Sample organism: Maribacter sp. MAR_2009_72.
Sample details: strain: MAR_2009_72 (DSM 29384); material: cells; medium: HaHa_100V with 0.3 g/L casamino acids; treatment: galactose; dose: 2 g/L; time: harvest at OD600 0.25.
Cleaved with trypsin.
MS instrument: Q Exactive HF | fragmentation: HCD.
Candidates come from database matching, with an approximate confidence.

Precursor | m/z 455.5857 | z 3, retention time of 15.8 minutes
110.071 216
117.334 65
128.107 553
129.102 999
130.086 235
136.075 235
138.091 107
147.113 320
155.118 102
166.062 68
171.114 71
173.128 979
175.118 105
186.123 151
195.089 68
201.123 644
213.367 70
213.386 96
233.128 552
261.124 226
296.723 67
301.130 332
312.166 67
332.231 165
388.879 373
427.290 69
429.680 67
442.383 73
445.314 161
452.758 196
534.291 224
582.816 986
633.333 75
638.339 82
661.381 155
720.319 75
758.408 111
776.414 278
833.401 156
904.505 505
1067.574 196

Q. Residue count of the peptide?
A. Length: 12 residues.

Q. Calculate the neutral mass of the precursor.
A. That works out to 1363.735 Da: (m/z − 1.00728) × 3.

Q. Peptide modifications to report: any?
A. No.

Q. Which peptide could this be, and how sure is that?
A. VTPYKDSELGKK
Probability: 99%

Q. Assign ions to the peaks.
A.
mz,ion
147.113,y1
332.231,y3
445.314,y4
661.381,y6
776.414,y7
904.505,y8
452.758,y8^2+
1067.574,y9
534.291,y9^2+
582.816,y10^2+
388.879,y10^3+
201.123,b2
129.102,y1-H2O
130.086,y1-NH3
758.408,y7-H2O
173.128,a2
171.114,int(LG)
186.123,int(GK)
233.128,int(PY-CO)
261.124,int(PY)
720.319,int(PYKDSE)
136.075,immonium Y